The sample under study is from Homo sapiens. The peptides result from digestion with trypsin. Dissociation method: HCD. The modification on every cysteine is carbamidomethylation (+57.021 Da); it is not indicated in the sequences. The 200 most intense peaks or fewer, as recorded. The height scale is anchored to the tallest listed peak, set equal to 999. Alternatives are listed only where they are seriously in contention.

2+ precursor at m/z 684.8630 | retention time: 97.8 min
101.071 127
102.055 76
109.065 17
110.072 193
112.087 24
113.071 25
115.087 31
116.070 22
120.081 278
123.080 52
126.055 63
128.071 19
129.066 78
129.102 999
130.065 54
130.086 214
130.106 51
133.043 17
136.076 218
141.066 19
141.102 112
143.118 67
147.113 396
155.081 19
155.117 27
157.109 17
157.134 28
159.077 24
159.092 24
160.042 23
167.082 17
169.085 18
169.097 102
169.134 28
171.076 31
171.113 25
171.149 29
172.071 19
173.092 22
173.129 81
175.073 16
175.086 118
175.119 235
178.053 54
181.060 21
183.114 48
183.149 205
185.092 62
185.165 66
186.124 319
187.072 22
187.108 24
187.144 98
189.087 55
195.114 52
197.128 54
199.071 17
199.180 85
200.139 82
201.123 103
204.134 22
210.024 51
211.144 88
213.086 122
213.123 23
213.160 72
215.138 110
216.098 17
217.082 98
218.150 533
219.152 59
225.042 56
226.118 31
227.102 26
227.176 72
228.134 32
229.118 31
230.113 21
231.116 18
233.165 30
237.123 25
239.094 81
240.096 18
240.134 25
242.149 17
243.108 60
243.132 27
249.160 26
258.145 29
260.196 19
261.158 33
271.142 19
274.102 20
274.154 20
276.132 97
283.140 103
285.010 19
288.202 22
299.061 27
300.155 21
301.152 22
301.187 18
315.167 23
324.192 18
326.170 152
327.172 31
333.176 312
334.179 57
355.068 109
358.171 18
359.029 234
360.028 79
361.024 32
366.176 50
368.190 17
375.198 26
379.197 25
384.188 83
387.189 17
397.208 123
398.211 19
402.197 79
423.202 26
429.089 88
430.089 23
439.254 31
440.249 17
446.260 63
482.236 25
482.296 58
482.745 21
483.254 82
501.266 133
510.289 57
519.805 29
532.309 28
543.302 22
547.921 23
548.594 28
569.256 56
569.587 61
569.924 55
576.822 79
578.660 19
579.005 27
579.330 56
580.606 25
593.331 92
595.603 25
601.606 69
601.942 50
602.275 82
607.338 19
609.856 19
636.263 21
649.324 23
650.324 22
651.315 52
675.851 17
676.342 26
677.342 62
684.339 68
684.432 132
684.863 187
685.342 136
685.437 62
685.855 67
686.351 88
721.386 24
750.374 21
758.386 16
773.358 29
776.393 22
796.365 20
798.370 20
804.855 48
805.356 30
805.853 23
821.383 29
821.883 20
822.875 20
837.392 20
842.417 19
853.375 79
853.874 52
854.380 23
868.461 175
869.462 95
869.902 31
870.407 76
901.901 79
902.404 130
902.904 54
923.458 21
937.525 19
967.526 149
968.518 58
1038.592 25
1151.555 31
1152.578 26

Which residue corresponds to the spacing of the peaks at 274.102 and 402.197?
A gap of 128.095 fits lysine (K), residue mass 128.095.

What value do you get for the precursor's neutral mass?
1367.711 Da, the result of (m/z minus 1.00728) times 2.

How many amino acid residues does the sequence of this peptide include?
Residues: 12.

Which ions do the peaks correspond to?
147.113 y1 +K, 218.150 y2 +A, 333.176 y3 +N[+0.9840], 446.260 y4 +L, 593.331 y5 +F, 721.386 y6 +Q, 868.461 y7 +F, 967.526 y8 +V, 576.822 y10++ +GK, 217.082 b2 +TD, 274.102 b3 +G, 402.197 b4 +K, 501.266 b5 +V, 776.393 b7 +FQ, 923.458 b8 +F, 129.102 y1-H2O, 130.086 y1-NH3, 200.139 y2-H2O, 201.123 y2-NH3, 315.167 y3-H2O, 199.071 b2-H2O, 384.188 b4-H2O, 483.254 b5-H2O, 758.386 b7-H2O, 189.087 a2, 675.851 precursor-H2O++, 676.342 precursor-NH3++, 684.863 precursor++, 300.155 LN[+0.9840]A internal, 301.152 DGK internal, 423.202 FQF internal, 101.071 Q immonium, 120.081 F immonium, 130.106 y1-H2O isotope, 219.152 y2 isotope, 334.179 y3 isotope, 869.462 y7 isotope

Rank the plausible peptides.
TDGKVFQFLN[+0.9840]AK (99%)

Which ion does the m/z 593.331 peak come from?
m/z 593.331 = y5; the last 5 residues (FLNAK), charge 1+.